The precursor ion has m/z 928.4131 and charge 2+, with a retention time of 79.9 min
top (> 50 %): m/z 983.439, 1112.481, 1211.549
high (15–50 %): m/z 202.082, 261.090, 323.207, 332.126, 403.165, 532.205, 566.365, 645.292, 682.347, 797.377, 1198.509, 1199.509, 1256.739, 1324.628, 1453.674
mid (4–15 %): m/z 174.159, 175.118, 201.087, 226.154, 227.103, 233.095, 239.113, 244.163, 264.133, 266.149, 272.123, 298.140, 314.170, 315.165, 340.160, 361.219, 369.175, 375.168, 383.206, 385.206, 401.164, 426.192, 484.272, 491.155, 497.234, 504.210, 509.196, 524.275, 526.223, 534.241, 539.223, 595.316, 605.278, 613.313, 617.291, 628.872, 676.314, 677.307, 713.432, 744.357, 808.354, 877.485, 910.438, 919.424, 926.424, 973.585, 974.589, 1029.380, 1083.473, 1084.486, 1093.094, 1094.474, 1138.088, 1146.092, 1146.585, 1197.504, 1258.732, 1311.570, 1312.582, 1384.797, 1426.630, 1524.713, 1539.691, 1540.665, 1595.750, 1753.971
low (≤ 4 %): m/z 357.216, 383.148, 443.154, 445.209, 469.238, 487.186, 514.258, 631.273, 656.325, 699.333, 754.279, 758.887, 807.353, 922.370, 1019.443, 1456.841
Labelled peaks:
mz,ion
175.12,y1+
361.22,y3+
524.28,y4+
595.32,y5+
682.35,y6+
797.38,y7+
926.42,y8+
983.44,y9+
1112.48,y10+
1211.55,y11+
1324.63,y12+
1453.67,y13+
1524.71,y14+
1595.75,y15+
261.09,b2+
332.13,b3+
403.17,b4+
532.21,b5+
645.29,b6+
744.36,b7+
1094.47,y10-H2O+
233.10,a2+
375.17,a4+
504.21,a5+
617.29,a6+
201.09,internal EA
272.12,internal EAA
314.17,internal AEI
385.21,internal AAEI
401.16,internal EAAE
Candidates:
* MEAAEIVEGEDSAYSVR | strong
PTMs: none | Calculated mass: 1854.8306 Da | Precursor error: -10.2 ppm | Bonds covered: 14 of 16 | Order not shown by the fragments: M1-E2, S15-V16
Probably mixed in: SNLNNIDFQMAAEEEK/2 at m/z 926.92, with b2+ 202.08, b3+ 315.17, y4+ 534.24, y5+ 605.28, y6+ 676.31, y7+ 807.35, y10+ 1197.50

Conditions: Taxonomy: Cricetulus griseus. Conditions of this sample: strain: CHO-K1 (monoclonal antibody producing); material: cells; medium: SFM-II; treatment: 37 °C (no shift). Enzymatic digestion was performed using trypsin. MS/MS on Orbitrap Eclipse, fragmentation by HCD.